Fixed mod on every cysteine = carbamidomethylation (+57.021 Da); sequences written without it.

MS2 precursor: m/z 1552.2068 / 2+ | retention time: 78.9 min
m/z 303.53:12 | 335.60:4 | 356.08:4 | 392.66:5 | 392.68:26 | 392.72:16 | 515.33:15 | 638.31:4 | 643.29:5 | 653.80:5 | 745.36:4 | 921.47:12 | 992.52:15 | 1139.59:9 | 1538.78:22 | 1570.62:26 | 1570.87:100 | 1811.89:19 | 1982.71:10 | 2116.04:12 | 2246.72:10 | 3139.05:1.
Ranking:
1. QSTPSCTCLAWSADGQTLFAGFSDNLIR | weak, 60%
Neutral mass: 3102.399 Da
Peak labels: 515.33 y4, 921.47 y8, 992.52 y9, 1139.59 y10, 1538.78 y14, 1811.89 y17

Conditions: Organism: Schistosoma mansoni. Experimental condition: material: esophageal fragment; time: adult, 45 days after mouse infection. Protease used: trypsin.